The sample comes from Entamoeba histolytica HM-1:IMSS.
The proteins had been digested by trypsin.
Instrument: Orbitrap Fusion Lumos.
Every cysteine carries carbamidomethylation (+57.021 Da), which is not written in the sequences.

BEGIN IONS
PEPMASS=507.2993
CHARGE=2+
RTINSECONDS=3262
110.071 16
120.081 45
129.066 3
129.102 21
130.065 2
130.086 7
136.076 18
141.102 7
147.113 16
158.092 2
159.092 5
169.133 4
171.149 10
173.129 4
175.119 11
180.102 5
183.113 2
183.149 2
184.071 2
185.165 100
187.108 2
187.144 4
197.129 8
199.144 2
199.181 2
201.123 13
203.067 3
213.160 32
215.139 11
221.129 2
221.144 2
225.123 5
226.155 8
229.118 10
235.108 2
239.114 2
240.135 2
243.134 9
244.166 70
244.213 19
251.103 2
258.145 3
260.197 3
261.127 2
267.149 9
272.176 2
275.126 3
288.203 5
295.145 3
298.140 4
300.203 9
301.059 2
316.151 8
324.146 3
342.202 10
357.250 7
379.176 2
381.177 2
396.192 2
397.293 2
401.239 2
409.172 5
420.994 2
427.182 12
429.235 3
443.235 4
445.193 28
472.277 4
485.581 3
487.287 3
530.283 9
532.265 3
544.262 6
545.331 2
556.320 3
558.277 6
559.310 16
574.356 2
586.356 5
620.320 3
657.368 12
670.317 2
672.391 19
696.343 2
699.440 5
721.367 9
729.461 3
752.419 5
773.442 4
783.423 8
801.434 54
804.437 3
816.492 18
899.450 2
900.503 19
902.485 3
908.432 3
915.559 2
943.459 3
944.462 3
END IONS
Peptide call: IVEISDIPK, secure
PTMs: none | Precursor error: +3.5 ppm | Share of listed intensity explained: 57% | Backbone bonds with an ion: 8 of 8 | Source protein: HMG box domain-containing protein (EHI_016350, C4M3V7) | Location: 236-244 | Species: Entamoeba histolytica | Observed mass: 1012.584 Da | Order not shown by the fragments: none
Peak identities: 129.102 y1-H2O, 130.086 y1-NH3, 147.113 y1, 173.129 IS-CO internal, 183.113 IS-H2O internal, 185.165 a2, 201.123 IS internal, 203.067 SD internal, 213.160 b2, 215.139 EI-CO internal, 225.123 EI-H2O internal, 226.155 y2-H2O, 229.118 VE internal, 243.134 EI internal, 244.166 y2, 298.140 ISD-H2O internal, 316.151 ISD internal, 342.202 b3, 357.250 y3, 429.235 VEIS internal, 445.193 EISD internal, 472.277 y4, 559.310 y5, 672.391 y6, 752.419 b7-H2O, 783.423 y7-H2O, 801.434 y7, 900.503 y8